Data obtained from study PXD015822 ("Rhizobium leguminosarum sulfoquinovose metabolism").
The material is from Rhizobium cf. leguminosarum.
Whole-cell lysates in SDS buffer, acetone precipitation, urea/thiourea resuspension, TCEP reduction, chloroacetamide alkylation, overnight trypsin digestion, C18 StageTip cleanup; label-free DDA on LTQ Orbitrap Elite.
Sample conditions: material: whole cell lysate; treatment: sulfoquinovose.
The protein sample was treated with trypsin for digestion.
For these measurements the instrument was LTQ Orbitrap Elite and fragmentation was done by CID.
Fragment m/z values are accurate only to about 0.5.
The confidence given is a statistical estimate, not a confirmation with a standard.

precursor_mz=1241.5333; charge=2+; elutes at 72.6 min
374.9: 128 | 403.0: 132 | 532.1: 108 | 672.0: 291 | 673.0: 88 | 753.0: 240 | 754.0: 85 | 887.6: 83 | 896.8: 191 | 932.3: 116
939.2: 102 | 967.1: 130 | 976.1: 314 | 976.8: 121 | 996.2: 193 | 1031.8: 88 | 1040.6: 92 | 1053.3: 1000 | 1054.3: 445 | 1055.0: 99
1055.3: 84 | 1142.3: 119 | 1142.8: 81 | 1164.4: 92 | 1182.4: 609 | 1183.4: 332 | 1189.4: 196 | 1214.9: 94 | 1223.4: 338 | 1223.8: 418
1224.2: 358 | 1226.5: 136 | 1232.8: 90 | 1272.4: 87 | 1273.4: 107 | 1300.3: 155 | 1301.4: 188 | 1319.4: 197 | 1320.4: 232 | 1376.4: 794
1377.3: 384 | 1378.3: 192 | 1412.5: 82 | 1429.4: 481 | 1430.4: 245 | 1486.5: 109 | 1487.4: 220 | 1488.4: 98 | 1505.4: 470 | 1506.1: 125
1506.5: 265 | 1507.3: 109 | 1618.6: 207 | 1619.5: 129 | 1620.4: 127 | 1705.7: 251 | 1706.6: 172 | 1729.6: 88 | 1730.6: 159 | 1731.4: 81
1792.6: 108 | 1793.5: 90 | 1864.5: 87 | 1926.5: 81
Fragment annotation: 939.2 (y7), 996.2 (y8 +G), 1053.3 (y9 +G), 1182.4 (y10 +E), 1319.4 (y11 +H), 1376.4 (y12 +G), 1505.4 (y13 +E), 1618.6 (y14 +L), 1705.7 (y15 +S), 1792.6 (y16 +S), 896.8 (y16^2+), 932.3 (y17^2+ +A), 976.1 (y18^2+ +S), 1142.3 (y21^2+ +GFE), 403.0 (b4), 532.1 (b5 +E), 1300.3 (b13), 1429.4 (b14 +E), 1486.5 (b15 +G), 1729.6 (b17 +GW), 1301.4 (y11-H2O), 672.0 (b7-H2O), 1412.5 (b14-NH3), 1272.4 (a13), 753.0 (y6 or y13^2+), 1054.3 (y9 isotope), 1183.4 (y10 isotope), 1377.3 (y12 isotope), 1430.4 (b14 isotope), 1619.5 (y14 isotope), 1706.6 (y15 isotope), 1793.5 (y16 isotope)
Peptide: (pyro)-QSGFESASSLEGHEGGWSQSFER
Conf.: secure, 99%
Runners-up: -
Modified residues: cyclisation to pyroglutamate on the N-terminus
Theoretical neutral mass: 2481.0469 Da
Precursor mass error: +2.1 ppm
Share of listed intensity explained: 64%
Backbone bonds with an ion: 15 of 22
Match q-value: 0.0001
Source protein: SRPBCC domain-containing protein (HLI17_00260, A0A7Y2QZZ0)
Observed mass: 2481.052 Da
Stretches of unproven order: Q1-S2, G3-F4, S18-R23